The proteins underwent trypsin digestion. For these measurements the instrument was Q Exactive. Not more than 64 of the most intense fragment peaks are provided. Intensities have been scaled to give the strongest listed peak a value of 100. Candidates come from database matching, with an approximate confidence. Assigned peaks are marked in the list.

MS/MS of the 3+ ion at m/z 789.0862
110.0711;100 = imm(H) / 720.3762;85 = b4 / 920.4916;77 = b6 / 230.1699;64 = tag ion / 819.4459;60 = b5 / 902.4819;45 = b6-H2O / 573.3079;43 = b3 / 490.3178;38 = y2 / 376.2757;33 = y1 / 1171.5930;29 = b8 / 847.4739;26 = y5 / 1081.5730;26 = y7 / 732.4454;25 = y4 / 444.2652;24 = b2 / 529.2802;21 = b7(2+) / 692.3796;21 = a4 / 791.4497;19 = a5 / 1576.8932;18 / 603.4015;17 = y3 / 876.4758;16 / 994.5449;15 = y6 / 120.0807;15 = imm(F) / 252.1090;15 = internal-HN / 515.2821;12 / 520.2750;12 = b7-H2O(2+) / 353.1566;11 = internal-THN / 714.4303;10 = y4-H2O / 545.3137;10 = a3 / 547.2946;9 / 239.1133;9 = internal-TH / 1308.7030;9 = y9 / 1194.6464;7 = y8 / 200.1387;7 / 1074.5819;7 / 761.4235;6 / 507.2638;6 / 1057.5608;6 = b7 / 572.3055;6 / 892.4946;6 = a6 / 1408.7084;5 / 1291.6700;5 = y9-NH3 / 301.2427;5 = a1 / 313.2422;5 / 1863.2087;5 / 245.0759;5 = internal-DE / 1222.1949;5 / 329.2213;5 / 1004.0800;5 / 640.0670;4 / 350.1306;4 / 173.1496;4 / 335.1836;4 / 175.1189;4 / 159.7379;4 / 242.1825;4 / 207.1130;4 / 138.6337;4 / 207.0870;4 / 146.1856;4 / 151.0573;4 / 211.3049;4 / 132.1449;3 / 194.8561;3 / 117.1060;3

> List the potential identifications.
{"(tmt)-VDEFVTHNLSFDEINK(tmt)": "99%"}

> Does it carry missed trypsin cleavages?
Zero missed sites.

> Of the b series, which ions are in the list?
b2, b3, b4, b5, b6, b7 and b8.